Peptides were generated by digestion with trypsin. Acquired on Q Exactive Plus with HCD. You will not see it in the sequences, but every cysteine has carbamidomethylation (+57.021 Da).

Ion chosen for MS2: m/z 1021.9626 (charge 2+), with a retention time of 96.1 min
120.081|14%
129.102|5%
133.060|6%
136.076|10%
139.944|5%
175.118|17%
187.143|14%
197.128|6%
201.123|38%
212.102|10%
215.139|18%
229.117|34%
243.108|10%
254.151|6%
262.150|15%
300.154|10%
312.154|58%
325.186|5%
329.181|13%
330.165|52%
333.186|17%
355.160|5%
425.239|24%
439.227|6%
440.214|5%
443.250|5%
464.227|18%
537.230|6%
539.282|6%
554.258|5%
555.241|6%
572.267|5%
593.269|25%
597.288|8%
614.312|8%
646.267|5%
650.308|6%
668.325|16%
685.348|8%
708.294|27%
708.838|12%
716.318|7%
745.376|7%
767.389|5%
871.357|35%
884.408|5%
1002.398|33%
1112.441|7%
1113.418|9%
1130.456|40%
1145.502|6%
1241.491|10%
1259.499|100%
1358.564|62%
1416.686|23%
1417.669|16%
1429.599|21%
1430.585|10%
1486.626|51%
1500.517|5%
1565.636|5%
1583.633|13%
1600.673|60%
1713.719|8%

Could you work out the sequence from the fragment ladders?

For precursor m/z 1021.9626 and charge 2+: neutral mass 2041.911 Da.

y series, read from the C-terminus, beginning at water plus a proton (19.018):
y1 175.118: +156.100 = R
y2 262.150: +87.032 = S
y3 333.186: +71.036 = A
y4 464.227: +131.041 = M
y5 593.269: +129.042 = E
y6 708.294: +115.025 = D
y7 871.357: +163.063 = Y
y8 1002.398: +131.041 = M
y9 1130.456: +128.058 = Q
y10 1259.499: +129.043 = E
y11 1358.564: +99.065 = V
y12 1429.599: +71.035 = A
y13 1486.626: +57.027 = G
y14 1600.673: +114.047 = N
Delta mass, final y ion to intact peptide (MH+): 442.24 = residues not identified by this step

Starting from a proton (1.007), the b series reads from the N-terminus:
b2 229.117: +228.110 = a gap that may be D + L/I, or E + V, or M + P (this step gives no order)
b3 330.165: +101.048 = T
b4 443.250: +113.085 = L/I
b6 614.312: +171.062 = a gap that may be G + N (this step gives no order)
b7 685.348: +71.036 = A

Partial sequence: [228.110]TLNGAVEQMYDEMASR. Each L may be isoleucine.

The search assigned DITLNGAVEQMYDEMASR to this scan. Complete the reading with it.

228.110 Da is DI, whose residues add up to 228.111.
The peptide's calculated mass is 2041.908 Da.

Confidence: very strong
Annotated peaks: 136.08 imm(Y), 175.12 y1, 187.14 IT-CO internal, 197.13 IT-H2O internal, 201.12 a2, 215.14 IT internal, 229.12 b2, 243.11 NGA internal, 262.15 y2, 300.15 AVE internal, 312.15 b3-H2O, 329.18 TLN internal, 330.17 b3, 333.19 y3, 425.24 b4-H2O, 443.25 b4, 464.23 y4, 539.28 b5-H2O, 593.27 y5, 597.29 b6-NH3, 614.31 b6, 668.33 b7-NH3, 685.35 b7, 708.29 y6, 767.39 b8-NH3, 871.36 y7, 1002.40 y8, 1112.44 y9-H2O, 1130.46 y9, 1241.49 y10-H2O, 1259.50 y10, 1358.56 y11, 1429.60 y12, 1486.63 y13, 1583.63 y14-NH3, 1600.67 y14